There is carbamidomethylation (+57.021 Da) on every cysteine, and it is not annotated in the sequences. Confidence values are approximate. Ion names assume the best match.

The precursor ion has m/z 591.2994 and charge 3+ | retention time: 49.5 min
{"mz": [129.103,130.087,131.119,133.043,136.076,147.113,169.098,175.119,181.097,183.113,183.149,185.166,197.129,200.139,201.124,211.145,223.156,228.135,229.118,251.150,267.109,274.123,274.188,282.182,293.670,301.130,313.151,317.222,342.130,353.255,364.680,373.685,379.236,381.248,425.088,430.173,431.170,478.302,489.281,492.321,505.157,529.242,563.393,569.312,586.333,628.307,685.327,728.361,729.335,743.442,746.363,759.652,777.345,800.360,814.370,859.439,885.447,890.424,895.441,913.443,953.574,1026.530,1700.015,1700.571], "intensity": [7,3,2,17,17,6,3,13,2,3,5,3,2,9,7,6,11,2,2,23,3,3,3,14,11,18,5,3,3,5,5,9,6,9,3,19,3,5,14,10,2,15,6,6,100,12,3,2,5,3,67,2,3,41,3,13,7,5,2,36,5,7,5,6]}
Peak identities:
175.119  y1
274.188  y2
489.281  y4
586.333  y5
293.670  y5²⁺
746.363  y6
373.685  y6²⁺
301.130  b2
430.173  b3
529.242  b4
628.307  b5
685.327  b6
800.360  b7
913.443  b8
1026.530  b9
569.312  y5-NH3
729.335  y6-NH3
364.680  y6-H2O²⁺
895.441  b8-H2O
885.447  a8
200.139  internal-QV-CO
201.124  internal-EV-CO
228.135  internal-QV
229.118  internal-EV
267.109  internal-HE
274.123  internal-IC
313.151  internal-PSQ
133.043  Imm-C(cam)
136.076  Imm-Y
Peptide candidates:
1) YHEVVGDIICPSQVR, probability 0.99
Elemental formula: C77H122N22O24S
Calculated mass: 1770.8723 Da
Intensity explained: 70%
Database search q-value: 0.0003
Specificity: one end was not made by the enzyme
Order not fixed by the main ion series: Y1-H2, S12-Q13

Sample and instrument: Material from Drosophila melanogaster was analysed. The sample: material: flight muscle. Proteins were digested with trypsin. Precursors were fragmented using HCD; instrument: Q Exactive HF.